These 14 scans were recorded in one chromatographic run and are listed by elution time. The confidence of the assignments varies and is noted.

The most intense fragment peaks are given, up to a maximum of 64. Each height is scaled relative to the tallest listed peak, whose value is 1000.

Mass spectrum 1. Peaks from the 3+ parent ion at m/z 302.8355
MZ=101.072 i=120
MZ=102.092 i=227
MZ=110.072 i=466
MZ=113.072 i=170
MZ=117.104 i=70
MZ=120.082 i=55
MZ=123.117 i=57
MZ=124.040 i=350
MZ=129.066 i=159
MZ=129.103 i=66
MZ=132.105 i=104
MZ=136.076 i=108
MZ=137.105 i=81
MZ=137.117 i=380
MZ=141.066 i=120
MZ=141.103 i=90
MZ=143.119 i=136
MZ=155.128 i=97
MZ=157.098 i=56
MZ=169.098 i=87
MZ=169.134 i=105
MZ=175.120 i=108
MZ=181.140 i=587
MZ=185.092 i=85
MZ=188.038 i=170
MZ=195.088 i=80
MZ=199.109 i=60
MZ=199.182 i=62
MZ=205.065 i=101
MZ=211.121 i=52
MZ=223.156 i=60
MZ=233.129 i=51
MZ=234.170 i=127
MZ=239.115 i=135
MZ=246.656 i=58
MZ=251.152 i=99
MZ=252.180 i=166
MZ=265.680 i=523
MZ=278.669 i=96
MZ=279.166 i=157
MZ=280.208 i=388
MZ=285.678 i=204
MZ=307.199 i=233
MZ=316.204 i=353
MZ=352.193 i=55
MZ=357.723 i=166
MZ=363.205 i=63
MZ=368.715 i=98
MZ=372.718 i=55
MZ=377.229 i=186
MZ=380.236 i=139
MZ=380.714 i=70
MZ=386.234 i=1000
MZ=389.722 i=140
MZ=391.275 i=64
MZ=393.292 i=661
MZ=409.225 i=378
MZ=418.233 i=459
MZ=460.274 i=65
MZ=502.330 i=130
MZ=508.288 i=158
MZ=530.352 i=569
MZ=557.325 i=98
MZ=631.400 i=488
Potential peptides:
- AGM[Oxidation]THIVR[Label:13C(6)]	near certain, 99%
Intensity explained: 60%
Bond coverage: 7 of 7
Protein: Large ribosomal subunit protein uL3 (RPL3, P39023)
Marked peaks:
386.234 → y7-64^2+
393.292 → y3
181.140 → y1
530.352 → y4
265.680 → y4^2+
631.400 → y5
110.072 → imm(H)
418.233 → y7^2+
280.208 → y2
409.225 → y7-18^2+
316.204 → y5^2+
307.199 → y5-18^2+
357.723 → y6-64^2+
129.066 → b2
389.722 → y6^2+
239.115 → TH internal
101.072 → a2
205.065 → GM[Oxidation] internal
251.152 → HI internal
380.714 → y6-18^2+
223.156 → HI-28 internal
211.121 → TH-28 internal

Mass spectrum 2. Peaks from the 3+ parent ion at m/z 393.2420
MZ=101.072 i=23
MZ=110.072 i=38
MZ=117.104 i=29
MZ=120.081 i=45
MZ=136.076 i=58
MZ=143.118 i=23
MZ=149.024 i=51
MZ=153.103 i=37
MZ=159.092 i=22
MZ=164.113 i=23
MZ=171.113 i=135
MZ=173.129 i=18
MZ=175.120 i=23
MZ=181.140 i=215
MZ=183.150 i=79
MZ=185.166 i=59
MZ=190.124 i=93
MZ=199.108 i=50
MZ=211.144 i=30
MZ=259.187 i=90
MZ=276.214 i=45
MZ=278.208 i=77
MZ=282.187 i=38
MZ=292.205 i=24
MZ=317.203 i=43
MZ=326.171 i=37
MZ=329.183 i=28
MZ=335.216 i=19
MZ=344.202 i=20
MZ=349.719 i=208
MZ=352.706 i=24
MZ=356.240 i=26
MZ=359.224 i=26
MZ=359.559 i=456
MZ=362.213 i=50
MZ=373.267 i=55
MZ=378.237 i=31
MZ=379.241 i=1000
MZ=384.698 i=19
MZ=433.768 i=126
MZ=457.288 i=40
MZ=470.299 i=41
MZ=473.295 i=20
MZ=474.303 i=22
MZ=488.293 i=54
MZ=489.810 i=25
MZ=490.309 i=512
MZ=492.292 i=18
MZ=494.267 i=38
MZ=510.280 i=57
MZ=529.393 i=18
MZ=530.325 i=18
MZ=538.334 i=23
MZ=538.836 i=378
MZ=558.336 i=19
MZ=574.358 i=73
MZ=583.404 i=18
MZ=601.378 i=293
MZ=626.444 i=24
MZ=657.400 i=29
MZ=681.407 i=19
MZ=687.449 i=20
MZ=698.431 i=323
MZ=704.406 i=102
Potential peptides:
- TPLR[Label:13C(6)]PLDPTR[Label:13C(6)]	near certain, 99%
Intensity explained: 69%
Bond coverage: 8 of 9
Protein: Eukaryotic translation initiation factor 4 gamma 1 (EIF4G1, Q04637)
Marked peaks:
379.241 → y3
490.309 → y8^2+
359.559 → y9^3+
538.836 → y9^2+
698.431 → PLR[Label:13C(6)]PLD internal
181.140 → y1
171.113 → a2
433.768 → y7^2+
704.406 → y6
190.124 → y3^2+
183.150 → PL-28 internal
373.267 → PLR[Label:13C(6)] internal
488.293 → R[Label:13C(6)]PLD internal
362.213 → y3-17
199.108 → b2
276.214 → LR[Label:13C(6)] internal
457.288 → b4-17
494.267 → y4
282.187 → y2
326.171 → PLD internal
211.144 → PL internal
352.706 → y6^2+
164.113 → y1-17
530.325 → y9-17^2+
583.404 → PLR[Label:13C(6)]PL internal

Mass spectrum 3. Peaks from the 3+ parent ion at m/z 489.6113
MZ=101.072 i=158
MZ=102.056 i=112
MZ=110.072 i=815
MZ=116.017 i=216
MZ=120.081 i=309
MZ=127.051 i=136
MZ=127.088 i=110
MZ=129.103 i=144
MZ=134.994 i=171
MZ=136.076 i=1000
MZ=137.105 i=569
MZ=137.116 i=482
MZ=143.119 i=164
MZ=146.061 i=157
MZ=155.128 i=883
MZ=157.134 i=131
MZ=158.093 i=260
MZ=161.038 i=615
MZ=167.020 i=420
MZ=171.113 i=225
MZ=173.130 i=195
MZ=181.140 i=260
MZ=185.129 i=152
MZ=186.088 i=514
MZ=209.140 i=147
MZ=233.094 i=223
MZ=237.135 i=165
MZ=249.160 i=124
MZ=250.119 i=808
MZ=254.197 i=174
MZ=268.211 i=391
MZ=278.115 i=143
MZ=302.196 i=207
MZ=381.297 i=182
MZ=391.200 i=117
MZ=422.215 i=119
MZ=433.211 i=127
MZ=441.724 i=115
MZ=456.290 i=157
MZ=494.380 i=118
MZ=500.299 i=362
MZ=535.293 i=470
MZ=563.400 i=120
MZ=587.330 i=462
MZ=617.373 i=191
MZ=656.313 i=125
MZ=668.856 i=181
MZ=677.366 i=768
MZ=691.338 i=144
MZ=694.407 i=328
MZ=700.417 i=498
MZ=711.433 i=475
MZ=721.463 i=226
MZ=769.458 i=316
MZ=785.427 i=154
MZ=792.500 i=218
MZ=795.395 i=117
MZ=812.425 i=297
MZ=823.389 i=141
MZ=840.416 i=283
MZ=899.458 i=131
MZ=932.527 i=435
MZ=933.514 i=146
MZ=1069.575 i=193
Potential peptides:
- IGQVHYALETTVK[Label:13C(6)15N(2)]	near certain, 99%
Intensity explained: 36%
Bond coverage: 8 of 12
Protein: Leucyl-cystinyl aminopeptidase (LNPEP, Q9UIQ6)
Marked peaks:
136.076 → imm(Y)
155.128 → y1
110.072 → imm(H)
677.366 → y12^2+
137.116 → y1-18
535.293 → b5
932.527 → y8
769.458 → y7
171.113 → b2
1069.575 → y9
668.856 → y12-17^2+
254.197 → y2
143.119 → a2
101.072 → imm(Q)
456.290 → y4
422.215 → GQVH internal
102.056 → imm(E)

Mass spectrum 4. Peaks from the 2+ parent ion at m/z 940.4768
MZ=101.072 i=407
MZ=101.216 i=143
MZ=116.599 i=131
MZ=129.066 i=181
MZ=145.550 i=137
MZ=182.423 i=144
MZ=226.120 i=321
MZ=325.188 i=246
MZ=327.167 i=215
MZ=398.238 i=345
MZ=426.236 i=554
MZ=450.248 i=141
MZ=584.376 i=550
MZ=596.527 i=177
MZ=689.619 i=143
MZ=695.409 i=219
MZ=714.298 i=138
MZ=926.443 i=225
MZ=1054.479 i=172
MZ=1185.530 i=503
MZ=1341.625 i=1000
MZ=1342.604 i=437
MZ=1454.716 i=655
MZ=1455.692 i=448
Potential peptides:
- TPQVIGVMQSQNSSAGNR[Label:13C(6)]	very likely, 90%
Intensity explained: 64%
Bond coverage: 5 of 17
Protein: Cleavage and polyadenylation specificity factor subunit 4 (CPSF4, O95639)
Marked peaks:
1341.625 → y13
1454.716 → y14
426.236 → b4
1185.530 → y11
101.072 → imm(Q)
398.238 → a4
226.120 → PQ internal
325.188 → PQV internal
926.443 → y9
695.409 → b7
327.167 → b3
129.066 → AG internal

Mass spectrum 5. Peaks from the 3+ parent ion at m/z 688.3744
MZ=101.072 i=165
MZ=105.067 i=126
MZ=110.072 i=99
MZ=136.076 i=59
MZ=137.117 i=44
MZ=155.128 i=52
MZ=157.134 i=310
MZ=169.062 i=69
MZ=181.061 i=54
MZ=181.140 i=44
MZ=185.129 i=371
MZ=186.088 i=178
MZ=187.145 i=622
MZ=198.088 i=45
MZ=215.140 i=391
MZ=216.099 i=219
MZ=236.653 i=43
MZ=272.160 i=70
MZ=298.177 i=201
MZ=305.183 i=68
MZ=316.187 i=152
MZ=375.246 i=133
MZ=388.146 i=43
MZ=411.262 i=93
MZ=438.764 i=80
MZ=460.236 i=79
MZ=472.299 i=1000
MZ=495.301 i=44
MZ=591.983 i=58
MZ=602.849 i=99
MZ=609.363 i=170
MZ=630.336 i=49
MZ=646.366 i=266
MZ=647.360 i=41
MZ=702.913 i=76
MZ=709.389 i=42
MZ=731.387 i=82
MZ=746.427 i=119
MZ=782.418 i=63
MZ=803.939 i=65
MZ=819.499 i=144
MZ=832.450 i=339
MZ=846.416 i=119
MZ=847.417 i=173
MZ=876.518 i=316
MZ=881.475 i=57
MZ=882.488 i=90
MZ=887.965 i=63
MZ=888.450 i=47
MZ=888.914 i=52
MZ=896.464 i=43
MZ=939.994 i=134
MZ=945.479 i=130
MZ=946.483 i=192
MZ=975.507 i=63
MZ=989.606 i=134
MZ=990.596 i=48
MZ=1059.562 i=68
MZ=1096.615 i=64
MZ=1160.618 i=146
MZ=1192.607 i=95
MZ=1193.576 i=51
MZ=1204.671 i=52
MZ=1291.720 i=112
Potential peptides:
- LASQGDSISSQLGPIHPPPR[Label:13C(6)]	near certain, 99%
Intensity explained: 58%
Bond coverage: 16 of 19
Protein: Far upstream element-binding protein 2 (KHSRP, Q92945)
Marked peaks:
472.299 → y4
185.129 → b2
832.450 → y16^2+
876.518 → y8
157.134 → a2
646.366 → y12^2+
216.099 → SQ internal
186.088 → QG internal
609.363 → y5
101.072 → imm(Q)
819.499 → y7
939.994 → y18^2+
989.606 → y9
375.246 → y3
746.427 → y14^2+
1291.720 → y12
110.072 → imm(H)
602.849 → y11^2+
438.764 → y8^2+
702.913 → y13^2+
272.160 → b3
305.183 → y5^2+
803.939 → y15^2+
887.965 → y17-17^2+
975.507 → y19^2+
198.088 → SQ-18 internal
181.140 → y1
495.301 → y9^2+
236.653 → y4^2+
388.146 → SQGD internal

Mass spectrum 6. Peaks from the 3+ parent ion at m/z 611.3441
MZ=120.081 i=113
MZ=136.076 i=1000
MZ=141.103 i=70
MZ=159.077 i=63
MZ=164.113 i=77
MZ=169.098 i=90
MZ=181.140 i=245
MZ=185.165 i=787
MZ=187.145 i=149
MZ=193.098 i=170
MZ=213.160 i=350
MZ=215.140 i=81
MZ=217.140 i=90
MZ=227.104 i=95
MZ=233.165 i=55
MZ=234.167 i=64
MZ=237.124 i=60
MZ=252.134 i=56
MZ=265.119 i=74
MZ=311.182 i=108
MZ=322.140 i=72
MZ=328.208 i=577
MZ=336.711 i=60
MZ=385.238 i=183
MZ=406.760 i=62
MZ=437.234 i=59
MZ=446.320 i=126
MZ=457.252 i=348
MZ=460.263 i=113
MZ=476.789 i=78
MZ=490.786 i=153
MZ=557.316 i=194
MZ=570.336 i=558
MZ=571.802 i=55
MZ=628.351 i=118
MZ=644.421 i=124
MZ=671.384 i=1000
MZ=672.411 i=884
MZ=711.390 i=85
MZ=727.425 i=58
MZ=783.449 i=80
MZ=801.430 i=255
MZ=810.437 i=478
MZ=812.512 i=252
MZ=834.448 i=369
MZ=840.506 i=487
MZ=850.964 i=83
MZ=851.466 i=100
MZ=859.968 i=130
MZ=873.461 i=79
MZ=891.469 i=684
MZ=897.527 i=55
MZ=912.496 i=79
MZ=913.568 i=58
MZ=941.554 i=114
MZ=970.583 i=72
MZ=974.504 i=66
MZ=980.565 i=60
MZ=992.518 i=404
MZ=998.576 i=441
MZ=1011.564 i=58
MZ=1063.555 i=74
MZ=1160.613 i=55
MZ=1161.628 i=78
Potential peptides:
- LVAR[Label:13C(6)]PEPATGYTLEFR[Label:13C(6)]	near certain, 99%
Intensity explained: 90%
Bond coverage: 13 of 15
Protein: Fascin (FSCN1, Q16658)
Marked peaks:
136.076 → imm(Y)
671.384 → y5
672.411 → b6
185.165 → a2
891.469 → y7
328.208 → y2
570.336 → y4
840.506 → b8
810.437 → y14^2+
998.576 → b10
992.518 → y8
834.448 → y6
213.160 → b2
457.252 → y3
801.430 → y14-18^2+
812.512 → a8
181.140 → y1
385.238 → b7^2+
490.786 → b10-18^2+
187.145 → TL-28 internal
859.968 → y15^2+
446.320 → b4
644.421 → a6
941.554 → b9
460.263 → AR[Label:13C(6)]PE internal
120.081 → imm(F)
311.182 → y2-17
851.466 → y15-18^2+ isotope
227.104 → PE internal
169.098 → PA internal
850.964 → y15-18^2+
215.140 → TL internal
873.461 → y7-18
164.113 → y1-17
265.119 → YT internal
1063.555 → y9
322.140 → TGY internal
970.583 → a10
141.103 → PA-28 internal
974.504 → y8-18
234.167 → AR[Label:13C(6)] internal
159.077 → TG internal
980.565 → b10-18
237.124 → YT-28 internal
336.711 → b6^2+
437.234 → y7-18^2+
571.802 → y10-18^2+
1160.613 → y10

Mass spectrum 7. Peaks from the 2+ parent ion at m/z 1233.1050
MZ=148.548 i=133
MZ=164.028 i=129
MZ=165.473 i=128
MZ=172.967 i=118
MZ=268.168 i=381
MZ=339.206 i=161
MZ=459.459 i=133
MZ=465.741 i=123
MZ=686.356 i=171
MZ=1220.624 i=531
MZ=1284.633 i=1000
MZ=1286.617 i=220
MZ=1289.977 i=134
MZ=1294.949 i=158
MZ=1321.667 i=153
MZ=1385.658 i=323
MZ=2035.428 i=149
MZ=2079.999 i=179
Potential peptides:
- ATLVESSTSGFTPGGGGSSVSM[Oxidation]IASR[Label:13C(6)]	toss-up, 60%
- another sequence or form	toss-up, 40%
Marked peaks:
1284.633 → y14
1220.624 → y14-64
268.168 → y2
1385.658 → y15
686.356 → y6
339.206 → y3
1321.667 → y15-64

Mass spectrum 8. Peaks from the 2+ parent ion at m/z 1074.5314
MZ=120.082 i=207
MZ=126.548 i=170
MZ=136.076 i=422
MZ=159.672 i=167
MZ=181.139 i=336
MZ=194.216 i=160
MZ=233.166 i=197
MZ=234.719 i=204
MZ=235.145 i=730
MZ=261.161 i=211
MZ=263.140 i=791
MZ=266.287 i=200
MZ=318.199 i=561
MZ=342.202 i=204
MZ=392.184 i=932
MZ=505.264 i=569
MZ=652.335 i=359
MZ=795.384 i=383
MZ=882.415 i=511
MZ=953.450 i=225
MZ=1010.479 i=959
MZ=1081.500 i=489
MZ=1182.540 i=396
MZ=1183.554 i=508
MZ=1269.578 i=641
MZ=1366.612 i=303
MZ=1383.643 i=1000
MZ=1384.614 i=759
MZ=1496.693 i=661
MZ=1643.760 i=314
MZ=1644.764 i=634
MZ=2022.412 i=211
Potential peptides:
- YVELFLNSTAGASGGAYEHR[Label:13C(6)]	near certain, 99%
Intensity explained: 79%
Bond coverage: 14 of 19
Protein: Heterogeneous nuclear ribonucleoprotein H (HNRNPH1, P31943)
Marked peaks:
1383.643 → y14
1010.479 → y10
392.184 → b3
263.140 → b2
235.145 → a2
1496.693 → y15
1269.578 → y13
505.264 → b4
318.199 → y2
882.415 → y8
1081.500 → y11
136.076 → imm(Y)
1182.540 → y12
795.384 → y7
652.335 → b5
181.139 → y1
1643.760 → y16
1366.612 → y14-17
953.450 → y9
261.161 → LF internal
120.082 → imm(F)
342.202 → VEL internal
233.166 → LF-28 internal

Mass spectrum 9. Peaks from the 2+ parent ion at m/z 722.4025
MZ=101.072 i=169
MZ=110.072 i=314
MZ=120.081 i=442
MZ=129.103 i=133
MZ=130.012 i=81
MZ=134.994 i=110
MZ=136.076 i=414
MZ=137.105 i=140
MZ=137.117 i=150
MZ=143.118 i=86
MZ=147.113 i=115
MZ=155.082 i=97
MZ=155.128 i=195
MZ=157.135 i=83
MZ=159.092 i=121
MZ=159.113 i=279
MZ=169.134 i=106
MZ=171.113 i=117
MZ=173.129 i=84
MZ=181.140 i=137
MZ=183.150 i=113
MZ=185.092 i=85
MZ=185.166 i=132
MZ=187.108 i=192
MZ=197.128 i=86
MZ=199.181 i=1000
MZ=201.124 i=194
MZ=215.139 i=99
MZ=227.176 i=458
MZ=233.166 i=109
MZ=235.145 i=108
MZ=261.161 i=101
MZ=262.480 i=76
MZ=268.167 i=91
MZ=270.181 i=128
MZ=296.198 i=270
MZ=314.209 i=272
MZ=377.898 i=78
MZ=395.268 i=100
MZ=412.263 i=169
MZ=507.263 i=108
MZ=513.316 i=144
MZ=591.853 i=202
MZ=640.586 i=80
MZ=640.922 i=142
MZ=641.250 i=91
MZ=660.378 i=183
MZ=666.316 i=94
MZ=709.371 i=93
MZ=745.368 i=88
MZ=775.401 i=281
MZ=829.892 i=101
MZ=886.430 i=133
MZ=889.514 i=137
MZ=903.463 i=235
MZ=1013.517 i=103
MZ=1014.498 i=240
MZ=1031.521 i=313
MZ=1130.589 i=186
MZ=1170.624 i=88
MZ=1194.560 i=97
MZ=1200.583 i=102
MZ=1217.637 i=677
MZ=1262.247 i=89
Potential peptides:
- LLSVQQDFTSGLK[Label:13C(6)15N(2)]	near certain, 99%
Intensity explained: 61%
Bond coverage: 9 of 12
Protein: Dysbindin (DTNBP1, Q96EV8)
Marked peaks:
199.181 → a2
1217.637 → y11
227.176 → b2
120.081 → imm(F)
1031.521 → y9
775.401 → y7
159.113 → SV-28 internal
314.209 → b3
296.198 → b3-18
1014.498 → y9-17
903.463 → y8
155.128 → y1
201.124 → LS internal
187.108 → SV internal
1130.589 → y10
660.378 → y6
412.263 → y4
101.072 → imm(Q)
137.117 → y1-18
513.316 → y5
886.430 → y8-17
171.113 → GL internal
507.263 → y9-18^2+
1013.517 → y9-18
1200.583 → y11-17
395.268 → b4-18
143.118 → GL-28 internal
173.129 → LS-28 internal

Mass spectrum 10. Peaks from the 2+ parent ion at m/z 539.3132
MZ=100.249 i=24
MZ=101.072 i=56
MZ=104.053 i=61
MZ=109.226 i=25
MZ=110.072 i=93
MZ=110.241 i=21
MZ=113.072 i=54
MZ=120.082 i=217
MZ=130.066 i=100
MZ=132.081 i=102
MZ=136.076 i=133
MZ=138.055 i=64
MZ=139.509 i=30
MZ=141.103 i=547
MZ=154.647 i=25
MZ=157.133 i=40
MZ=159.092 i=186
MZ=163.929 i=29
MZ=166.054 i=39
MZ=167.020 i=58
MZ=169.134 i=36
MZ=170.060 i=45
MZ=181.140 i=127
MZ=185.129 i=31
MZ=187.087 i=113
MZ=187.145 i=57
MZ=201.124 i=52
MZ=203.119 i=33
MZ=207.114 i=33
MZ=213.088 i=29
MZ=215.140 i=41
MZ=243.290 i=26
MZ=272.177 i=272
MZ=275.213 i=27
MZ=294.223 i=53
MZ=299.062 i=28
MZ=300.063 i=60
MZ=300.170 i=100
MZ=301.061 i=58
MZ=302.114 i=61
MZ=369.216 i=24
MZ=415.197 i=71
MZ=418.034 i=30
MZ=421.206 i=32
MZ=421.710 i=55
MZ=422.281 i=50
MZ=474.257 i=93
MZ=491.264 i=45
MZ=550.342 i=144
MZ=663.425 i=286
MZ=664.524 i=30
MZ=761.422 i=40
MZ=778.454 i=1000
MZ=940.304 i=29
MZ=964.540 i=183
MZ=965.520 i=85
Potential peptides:
- LWDLQQLR[Label:13C(6)]	near certain, 99%
Intensity explained: 51%
Bond coverage: 7 of 7
Protein: Interferon-induced 35 kDa protein (IFI35, P80217)
Marked peaks:
778.454 → y6
663.425 → y5
272.177 → a2
159.092 → imm(W)
964.540 → y7
550.342 → y4
181.140 → y1
300.170 → b2
474.257 → y7-17^2+
415.197 → b3
302.114 → WD internal
101.072 → imm(Q)
294.223 → y2
422.281 → y3
761.422 → y6-17

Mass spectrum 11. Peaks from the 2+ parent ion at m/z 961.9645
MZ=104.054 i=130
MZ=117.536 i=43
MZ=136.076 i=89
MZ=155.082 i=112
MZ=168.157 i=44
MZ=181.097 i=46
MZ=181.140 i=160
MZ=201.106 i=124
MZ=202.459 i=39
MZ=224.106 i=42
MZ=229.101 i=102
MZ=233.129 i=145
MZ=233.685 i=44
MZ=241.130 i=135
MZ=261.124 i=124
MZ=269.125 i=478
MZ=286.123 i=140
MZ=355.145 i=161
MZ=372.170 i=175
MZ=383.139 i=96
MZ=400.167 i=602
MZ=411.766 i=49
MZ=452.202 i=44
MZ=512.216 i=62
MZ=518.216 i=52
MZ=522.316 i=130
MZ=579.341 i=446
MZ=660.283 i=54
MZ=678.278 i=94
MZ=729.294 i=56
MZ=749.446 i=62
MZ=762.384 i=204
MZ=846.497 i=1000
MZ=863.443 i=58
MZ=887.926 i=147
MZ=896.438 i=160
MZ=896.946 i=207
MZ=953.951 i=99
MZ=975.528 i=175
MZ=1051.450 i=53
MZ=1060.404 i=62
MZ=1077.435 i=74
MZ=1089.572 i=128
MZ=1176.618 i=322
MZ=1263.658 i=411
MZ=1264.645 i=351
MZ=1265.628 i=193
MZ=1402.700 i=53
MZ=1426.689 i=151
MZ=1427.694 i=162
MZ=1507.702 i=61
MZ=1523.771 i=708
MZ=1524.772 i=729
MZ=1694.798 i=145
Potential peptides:
- MPGNPYSSNEPGIGPLMR[Label:13C(6)]	near certain, 99%
Intensity explained: 79%
Bond coverage: 13 of 17
Protein: E3 ubiquitin-protein ligase UBR4 (UBR4, Q5T4S7)
Marked peaks:
846.497 → y8
1524.772 → y14 isotope
1523.771 → y14
400.167 → b4
269.125 → PGN internal
579.341 → y5
1263.658 → y12
1176.618 → y11
896.946 → y17^2+ isotope
762.384 → y14^2+
975.528 → y9
372.170 → a4
181.140 → y1
896.438 → y17^2+
887.926 → y17-17^2+
233.129 → PY-28 internal
286.123 → b3
522.316 → y4
104.054 → imm(M)
1089.572 → y10
201.106 → a2
261.124 → PY internal
155.082 → PG internal
229.101 → b2
383.139 → b4-17
678.278 → PYSSNE internal
136.076 → imm(Y)
1077.435 → b10
1060.404 → b10-17
749.446 → y7
729.294 → b7-18
660.283 → b6

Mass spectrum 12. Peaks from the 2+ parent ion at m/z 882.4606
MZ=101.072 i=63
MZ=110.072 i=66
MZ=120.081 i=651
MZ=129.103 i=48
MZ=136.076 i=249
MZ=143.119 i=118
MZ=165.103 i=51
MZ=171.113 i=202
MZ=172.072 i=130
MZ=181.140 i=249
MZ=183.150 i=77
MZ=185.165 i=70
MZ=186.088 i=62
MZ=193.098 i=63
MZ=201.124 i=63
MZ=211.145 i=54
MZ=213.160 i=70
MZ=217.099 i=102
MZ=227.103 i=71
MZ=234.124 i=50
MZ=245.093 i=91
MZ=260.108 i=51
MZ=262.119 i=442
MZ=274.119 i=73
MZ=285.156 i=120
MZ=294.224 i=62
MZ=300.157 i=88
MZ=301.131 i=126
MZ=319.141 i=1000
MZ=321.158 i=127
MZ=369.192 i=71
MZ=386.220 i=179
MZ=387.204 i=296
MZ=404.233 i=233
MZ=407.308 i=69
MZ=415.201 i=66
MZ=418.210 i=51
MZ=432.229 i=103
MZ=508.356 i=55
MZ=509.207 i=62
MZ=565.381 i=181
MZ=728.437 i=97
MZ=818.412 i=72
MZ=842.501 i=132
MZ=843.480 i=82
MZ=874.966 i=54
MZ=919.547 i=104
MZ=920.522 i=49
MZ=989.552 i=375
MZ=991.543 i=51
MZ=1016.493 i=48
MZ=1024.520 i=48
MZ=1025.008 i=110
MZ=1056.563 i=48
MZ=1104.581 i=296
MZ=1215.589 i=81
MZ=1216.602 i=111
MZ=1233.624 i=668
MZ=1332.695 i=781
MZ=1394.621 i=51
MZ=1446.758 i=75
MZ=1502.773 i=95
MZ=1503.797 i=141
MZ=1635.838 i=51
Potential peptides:
- FNGIVEDFNYGTLLR[Label:13C(6)]	near certain, 99%
Intensity explained: 69%
Bond coverage: 12 of 14
Protein: Protein PBDC1 (PBDC1, Q9BVG4)
Marked peaks:
319.141 → b3
1332.695 → y11
1233.624 → y10
120.081 → imm(F)
262.119 → b2
989.552 → y8
1104.581 → y9
181.140 → y1
136.076 → imm(Y)
404.233 → a4
171.113 → GI internal
565.381 → y5
172.072 → NG internal
301.131 → b3-18
285.156 → NGI internal
143.119 → GI-28 internal
1216.602 → y10-17
432.229 → b4
728.437 → y6
245.093 → b2-17
213.160 → IV internal
185.165 → IV-28 internal
407.308 → y3
415.201 → b4-17
294.224 → y2
508.356 → y4
234.124 → a2

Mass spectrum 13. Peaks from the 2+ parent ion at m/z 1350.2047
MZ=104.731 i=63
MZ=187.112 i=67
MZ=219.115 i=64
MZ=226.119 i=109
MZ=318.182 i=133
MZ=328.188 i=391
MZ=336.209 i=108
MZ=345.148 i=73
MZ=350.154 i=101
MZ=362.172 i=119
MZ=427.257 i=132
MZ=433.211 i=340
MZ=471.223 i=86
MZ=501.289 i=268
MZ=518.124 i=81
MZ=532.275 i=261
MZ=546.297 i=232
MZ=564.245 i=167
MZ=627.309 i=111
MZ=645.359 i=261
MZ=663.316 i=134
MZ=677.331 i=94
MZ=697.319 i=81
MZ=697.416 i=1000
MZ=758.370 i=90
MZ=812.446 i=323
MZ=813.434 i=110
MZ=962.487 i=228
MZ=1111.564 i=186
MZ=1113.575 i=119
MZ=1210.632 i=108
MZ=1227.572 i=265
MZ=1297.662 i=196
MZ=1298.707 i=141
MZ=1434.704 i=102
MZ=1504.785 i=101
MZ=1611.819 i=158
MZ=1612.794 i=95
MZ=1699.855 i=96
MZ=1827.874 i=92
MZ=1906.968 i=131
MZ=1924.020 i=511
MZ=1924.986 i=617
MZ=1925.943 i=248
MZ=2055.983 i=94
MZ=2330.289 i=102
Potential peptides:
- VIDVFAMPQSGTGVSVEAVDPVFQAK[Label:13C(6)15N(2)]	very likely, 90%
Intensity explained: 51%
Bond coverage: 10 of 25
Protein: 26S proteasome non-ATPase regulatory subunit 14 (PSMD14, O00487)
Marked peaks:
697.416 → y6
1924.020 → y19
328.188 → b3
812.446 → y7
501.289 → y4
645.359 → b6
962.487 → y19^2+
1297.662 → y12
1611.819 → y16
318.182 → VFA internal
427.257 → b4
1906.968 → y19-17
362.172 → DVF internal
226.119 → PQ internal
336.209 → y3-18
1210.632 → y11
350.154 → FAM internal
1699.855 → b17-18

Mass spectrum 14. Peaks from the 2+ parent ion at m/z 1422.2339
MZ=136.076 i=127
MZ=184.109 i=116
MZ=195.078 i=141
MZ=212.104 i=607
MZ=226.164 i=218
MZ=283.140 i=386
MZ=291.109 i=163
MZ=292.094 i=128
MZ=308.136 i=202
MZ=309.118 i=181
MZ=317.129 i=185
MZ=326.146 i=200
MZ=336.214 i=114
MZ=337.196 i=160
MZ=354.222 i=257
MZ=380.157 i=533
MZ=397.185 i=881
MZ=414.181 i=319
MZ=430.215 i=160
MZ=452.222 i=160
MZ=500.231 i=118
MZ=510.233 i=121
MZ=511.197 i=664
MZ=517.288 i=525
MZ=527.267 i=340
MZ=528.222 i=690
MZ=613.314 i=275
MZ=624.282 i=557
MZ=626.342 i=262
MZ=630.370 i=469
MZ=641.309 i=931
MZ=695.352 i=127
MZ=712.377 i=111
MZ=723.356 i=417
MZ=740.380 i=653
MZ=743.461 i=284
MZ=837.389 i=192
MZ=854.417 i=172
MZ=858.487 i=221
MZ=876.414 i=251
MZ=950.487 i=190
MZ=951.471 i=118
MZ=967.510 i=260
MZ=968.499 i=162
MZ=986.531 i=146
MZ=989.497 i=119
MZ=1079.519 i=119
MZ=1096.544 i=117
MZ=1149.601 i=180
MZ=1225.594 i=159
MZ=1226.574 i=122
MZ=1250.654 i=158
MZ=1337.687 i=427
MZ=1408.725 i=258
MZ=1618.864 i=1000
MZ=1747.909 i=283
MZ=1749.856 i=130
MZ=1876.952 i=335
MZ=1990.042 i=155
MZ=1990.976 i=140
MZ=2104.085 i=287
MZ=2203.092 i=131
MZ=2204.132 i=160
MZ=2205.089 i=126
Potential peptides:
- NPNAMLVNLEEPLASTYQDILYQAK[Label:13C(6)15N(2)]	near certain, 99%
Intensity explained: 86%
Bond coverage: 21 of 24
Protein: Ras GTPase-activating-like protein IQGAP1 (IQGAP1, P46940)
Marked peaks:
1618.864 → y14
641.309 → b6
397.185 → b4
528.222 → b5
511.197 → b5-17
740.380 → b7
212.104 → b2
624.282 → b6-17
380.157 → b4-17
517.288 → y4
630.370 → y5
1337.687 → y11
723.356 → b7-17
283.140 → PNA internal
527.267 → PNAML internal
1876.952 → y16
414.181 → PNAM internal
2104.085 → y18
743.461 → y6
1747.909 → y15
613.314 → a6
967.510 → b9
1408.725 → y12
354.222 → y3
858.487 → y7
226.164 → y2
308.136 → b3-18
326.146 → b3
837.389 → b8-17
950.487 → b9-17
317.129 → NAM internal
309.118 → b3-17
1149.601 → y9
854.417 → b8
337.196 → y3-17
430.215 → NAML internal
1225.594 → b11
1250.654 → y10
1990.042 → y17
986.531 → y8
195.078 → b2-17
136.076 → imm(Y)
1079.519 → b10-17
500.231 → a5
1096.544 → b10
184.109 → a2
336.214 → y3-18

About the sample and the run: The sample was taken from Homo sapiens. Conditions of this sample: strain: SNU-16; material: cells; health: stomach cancer; fraction: fraction 6. Digestion enzyme: trypsin. Setup: Q Exactive, HCD.